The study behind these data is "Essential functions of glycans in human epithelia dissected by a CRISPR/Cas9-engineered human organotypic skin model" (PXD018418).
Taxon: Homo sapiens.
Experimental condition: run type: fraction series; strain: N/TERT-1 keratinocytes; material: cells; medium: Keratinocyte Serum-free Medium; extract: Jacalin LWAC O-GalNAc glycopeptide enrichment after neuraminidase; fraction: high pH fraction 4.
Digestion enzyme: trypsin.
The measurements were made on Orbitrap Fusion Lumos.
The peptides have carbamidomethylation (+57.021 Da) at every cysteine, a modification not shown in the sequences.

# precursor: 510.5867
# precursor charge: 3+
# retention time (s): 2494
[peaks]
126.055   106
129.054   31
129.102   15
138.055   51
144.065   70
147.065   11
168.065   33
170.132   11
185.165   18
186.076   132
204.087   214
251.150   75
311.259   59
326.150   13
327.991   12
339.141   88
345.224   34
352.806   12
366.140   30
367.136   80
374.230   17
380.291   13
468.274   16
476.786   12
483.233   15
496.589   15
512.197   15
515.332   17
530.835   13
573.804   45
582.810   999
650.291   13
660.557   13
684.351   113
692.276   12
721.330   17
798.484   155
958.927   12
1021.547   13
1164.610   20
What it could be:
  GGDHPS[Glycan:O-HexNAc1Hex1]VAVGIR (90%)
Formula: C63H104N18O26
Calculated monoisotopic mass: 1528.7369 Da
Precursor error: +0.9 ppm
Matched intensity: 79%
Species: Homo sapiens
Residues the ladder does not order: G1-D3, P5-V7, G10-R12
Peak annotations: 138.055 [oxonium HexNAc fragment] | 144.065 [oxonium HexNAc fragment] | 168.065 [oxonium HexNAc-2H2O] | 186.076 [oxonium HexNAc-H2O] | 204.087 [oxonium HexNAc] | 339.141 [a4] | 345.224 [y3] | 366.140 [oxonium HexHexNAc] | 367.136 [b4] | 468.274 [y9^2] | 515.332 [y5] | 582.810 [Y0^2] | 650.291 [b7] | 684.351 [Y1^2] | 721.330 [b8] | 798.484 [y8] | 1164.610 [Y0]